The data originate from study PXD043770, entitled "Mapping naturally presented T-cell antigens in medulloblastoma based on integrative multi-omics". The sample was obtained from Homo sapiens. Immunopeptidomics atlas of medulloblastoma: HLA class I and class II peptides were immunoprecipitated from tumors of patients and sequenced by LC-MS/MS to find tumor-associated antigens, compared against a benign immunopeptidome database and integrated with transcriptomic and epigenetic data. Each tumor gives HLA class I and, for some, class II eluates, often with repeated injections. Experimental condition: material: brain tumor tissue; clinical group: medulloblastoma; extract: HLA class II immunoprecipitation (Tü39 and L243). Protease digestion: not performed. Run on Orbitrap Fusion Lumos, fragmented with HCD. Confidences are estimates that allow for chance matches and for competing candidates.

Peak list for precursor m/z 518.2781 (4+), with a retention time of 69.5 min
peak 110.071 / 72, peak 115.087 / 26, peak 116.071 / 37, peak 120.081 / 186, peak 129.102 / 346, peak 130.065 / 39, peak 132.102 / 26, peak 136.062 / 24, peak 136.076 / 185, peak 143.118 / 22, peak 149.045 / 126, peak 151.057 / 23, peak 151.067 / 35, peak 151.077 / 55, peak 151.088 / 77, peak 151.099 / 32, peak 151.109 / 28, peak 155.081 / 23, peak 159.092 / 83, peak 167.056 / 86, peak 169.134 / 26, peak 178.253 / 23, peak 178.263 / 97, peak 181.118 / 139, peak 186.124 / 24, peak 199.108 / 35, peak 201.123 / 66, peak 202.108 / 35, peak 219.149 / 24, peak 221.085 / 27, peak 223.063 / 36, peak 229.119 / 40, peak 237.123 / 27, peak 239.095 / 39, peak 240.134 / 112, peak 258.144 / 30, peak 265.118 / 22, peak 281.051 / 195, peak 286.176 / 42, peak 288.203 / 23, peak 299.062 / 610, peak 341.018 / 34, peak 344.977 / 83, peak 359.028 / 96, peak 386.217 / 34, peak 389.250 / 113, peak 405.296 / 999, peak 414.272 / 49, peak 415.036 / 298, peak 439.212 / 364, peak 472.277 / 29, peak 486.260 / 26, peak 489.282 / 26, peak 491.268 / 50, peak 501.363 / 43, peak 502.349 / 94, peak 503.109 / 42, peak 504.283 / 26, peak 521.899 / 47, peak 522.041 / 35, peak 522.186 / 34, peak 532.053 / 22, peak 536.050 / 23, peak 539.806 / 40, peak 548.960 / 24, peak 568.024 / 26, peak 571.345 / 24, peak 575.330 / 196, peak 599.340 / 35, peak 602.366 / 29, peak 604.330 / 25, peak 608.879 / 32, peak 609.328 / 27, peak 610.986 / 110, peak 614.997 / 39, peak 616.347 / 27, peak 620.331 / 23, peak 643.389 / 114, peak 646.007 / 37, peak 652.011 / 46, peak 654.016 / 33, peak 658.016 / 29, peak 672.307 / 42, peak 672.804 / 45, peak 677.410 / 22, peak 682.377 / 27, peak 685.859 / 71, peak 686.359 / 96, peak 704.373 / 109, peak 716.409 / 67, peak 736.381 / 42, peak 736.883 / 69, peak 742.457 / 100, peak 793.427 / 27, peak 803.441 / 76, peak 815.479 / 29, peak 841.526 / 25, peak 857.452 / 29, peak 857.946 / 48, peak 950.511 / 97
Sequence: VEKELTYEKFVEWTRL
ID confidence: 99%
Competing matches: nothing close
Mods: none
Molecular formula: C97H148N22O28
Calculated mass: 2069.0833 Da
Error: -0.0 ppm
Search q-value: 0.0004
Neutral mass: 2069.083 Da
Assigned peaks:
imm(F): 120.081
y1: 132.102
imm(Y): 136.076
imm(W): 159.092
y3-H2O 2+: 186.124
a2: 201.123
b2: 229.119
y2: 288.203
y3: 389.250
int. KELT: 472.277
b4: 486.260
int. EKFV: 504.283
y8 2+: 539.806
a5: 571.345
y4: 575.330
b5: 599.340
y9 2+: 604.330
b6-H2O: 682.377
y10 2+: 685.859
y5-H2O: 686.359
y5: 704.373
y11 2+: 736.381
y11 2+ 13C: 736.883
y6: 803.441
y13 2+: 857.452
y13 2+ 13C: 857.946
y7: 950.511